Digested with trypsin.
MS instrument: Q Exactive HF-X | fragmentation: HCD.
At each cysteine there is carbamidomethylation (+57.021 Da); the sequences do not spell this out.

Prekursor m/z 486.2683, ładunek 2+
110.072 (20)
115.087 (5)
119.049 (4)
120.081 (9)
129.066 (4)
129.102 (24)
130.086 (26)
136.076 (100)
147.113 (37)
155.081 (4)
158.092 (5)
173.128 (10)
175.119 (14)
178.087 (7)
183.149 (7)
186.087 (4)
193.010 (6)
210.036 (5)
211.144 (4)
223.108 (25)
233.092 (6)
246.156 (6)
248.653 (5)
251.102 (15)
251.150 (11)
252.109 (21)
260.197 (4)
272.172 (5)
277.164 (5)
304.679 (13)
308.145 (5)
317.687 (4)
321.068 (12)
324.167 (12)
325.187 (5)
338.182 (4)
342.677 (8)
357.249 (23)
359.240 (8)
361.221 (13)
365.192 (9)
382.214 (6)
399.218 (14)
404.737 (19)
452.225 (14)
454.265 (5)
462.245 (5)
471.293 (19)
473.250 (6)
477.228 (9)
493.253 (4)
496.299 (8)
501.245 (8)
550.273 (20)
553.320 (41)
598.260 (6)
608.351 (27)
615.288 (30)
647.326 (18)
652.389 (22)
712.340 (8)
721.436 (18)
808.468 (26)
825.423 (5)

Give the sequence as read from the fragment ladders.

Taking the precursor at m/z 486.2683 with its charge of 2+, we get a neutral mass of 970.522 Da.

Start at 19.018 (water plus a proton) and follow the y series from the C-terminus:
y1 147.113: +128.095 = K
y2 260.197: +113.084 = L/I
y3 357.249: +97.052 = P
y4 471.293: +114.044 = N
y5 608.351: +137.058 = H
y6 721.436: +113.085 = L/I
y7 808.468: +87.032 = S
Beyond the last y ion, up to the whole peptide (MH+): 163.06 = Y

Reading from the N-terminal end, the b series starts at a proton (1.007):
b2 251.102: +250.095 = tentatively S + Y, order unknown
b4 501.245: +250.143 = tentatively H + L/I, order unknown
b5 615.288: +114.043 = N
b6 712.340: +97.052 = P
b7 825.423: +113.083 = L/I
Whole peptide (MH+, less water) minus the last b ion: 128.10 = K

Peptide matched to the spectrum: YSLHNPIK, computed mass 970.524 Da. Telling L from I takes more than these masses.

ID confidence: 99%
What each peak is: {"110.07": "immonium H", "129.10": "y(1)-H2O+", "130.09": "y(1)-NH3+", "136.08": "immonium Y", "147.11": "y(1)+", "183.15": "int(PI-CO)", "211.14": "int(PI)", "223.11": "a(2)+", "233.09": "b(2)-H2O+", "251.10": "b(2)+", "251.15": "int(LH)", "252.11": "int(HN)", "260.20": "y(2)+", "304.68": "y(5)++", "308.15": "b(5)++", "325.19": "int(NPI)", "338.18": "int(SLH)", "357.25": "y(3)+", "361.22": "y(6)++", "365.19": "int(LHN)", "404.74": "y(7)++", "452.23": "int(SLHN)", "454.27": "y(4)-NH3+", "462.25": "int(LHNP)", "471.29": "y(4)+", "473.25": "a(4)+", "501.25": "b(4)+", "598.26": "b(5)-NH3+", "608.35": "y(5)+", "615.29": "b(5)+", "712.34": "b(6)+", "721.44": "y(6)+", "808.47": "y(7)+", "825.42": "b(7)+"}